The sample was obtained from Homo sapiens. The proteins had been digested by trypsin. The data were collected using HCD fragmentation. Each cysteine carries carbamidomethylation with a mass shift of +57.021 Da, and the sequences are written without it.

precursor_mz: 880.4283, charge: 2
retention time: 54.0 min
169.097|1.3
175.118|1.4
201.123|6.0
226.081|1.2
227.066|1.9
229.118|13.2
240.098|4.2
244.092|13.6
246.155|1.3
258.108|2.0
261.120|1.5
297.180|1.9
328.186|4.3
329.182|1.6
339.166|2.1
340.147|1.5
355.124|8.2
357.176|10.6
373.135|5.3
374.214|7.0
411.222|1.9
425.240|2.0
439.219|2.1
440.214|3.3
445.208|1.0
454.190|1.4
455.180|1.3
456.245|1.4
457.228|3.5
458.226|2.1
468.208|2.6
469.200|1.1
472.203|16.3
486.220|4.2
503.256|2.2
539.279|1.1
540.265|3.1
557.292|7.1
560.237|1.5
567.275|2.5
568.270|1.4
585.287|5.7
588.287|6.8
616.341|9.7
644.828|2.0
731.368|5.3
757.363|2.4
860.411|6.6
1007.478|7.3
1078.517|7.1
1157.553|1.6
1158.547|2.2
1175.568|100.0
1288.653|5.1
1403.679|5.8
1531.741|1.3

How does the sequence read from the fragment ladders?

For precursor m/z 880.4283 and charge 2+: neutral mass 1758.842 Da.

We read the y series from the C-terminus, starting from water plus a proton (19.018):
y1 175.118: +156.100 = R
y2 246.155: +71.037 = A
y? 374.214: +128.059 = possibly Q, or A + G (order not shown)
y? 503.256: +129.042 = E
y? 616.341: +113.085 = L/I
y? 731.368: +115.027 = D
y? 860.411: +129.043 = E
y? 1007.478: +147.067 = F
y? 1078.517: +71.039 = A
y? 1175.568: +97.051 = P
y? 1288.653: +113.085 = L/I
y? 1403.679: +115.026 = D
y? 1531.741: +128.062 = Q
Remaining mass between the last y ion and MH+: 228.11 = possibly D + L/I, or E + V, or M + P (order not shown)

Take a proton (1.007) as the start and read the b series from the N-terminus:
b2 229.118: +228.111 = possibly D + L/I, or E + V, or M + P (order not shown)
b3 357.176: +128.058 = Q
b4 472.203: +115.027 = D
b5 585.287: +113.084 = L/I

Result: [228.111]QDLPAFEDLE[128.059]AR, incomplete where a mass is shown. Leu and Ile weigh the same, so both are written L.

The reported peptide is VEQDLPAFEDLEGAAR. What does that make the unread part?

Gap 228.111 -> VE (228.111)
Gap 128.059 -> GA (128.059)
Peptide mass: 1758.842 Da (calculated).

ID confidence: 99%
Fragment matches:
169.097,int(PA)
175.118,y1+
201.123,a2+
229.118,b2+
240.098,int(EQ-H2O)
244.092,int(QD)
246.155,y2+
258.108,int(EQ)
329.182,a3+
339.166,b3-H2O+
340.147,b3-NH3+
355.124,int(EQD-H2O)
357.176,b3+
373.135,int(EQD)
374.214,y4+
445.208,int(PAFE)
454.190,b4-H2O+
455.180,b4-NH3+
472.203,b4+
486.220,int(EQDL)
503.256,y5+
557.292,a5+
560.237,int(PAFED)
567.275,b5-H2O+
585.287,b5+
588.287,y11++
616.341,y6+
644.828,y12++
731.368,y7+
757.363,y14-H2O++
860.411,y8+
1007.478,y9+
1078.517,y10+
1157.553,y11-H2O+
1158.547,y11-NH3+
1175.568,y11+
1288.653,y12+
1403.679,y13+
1531.741,y14+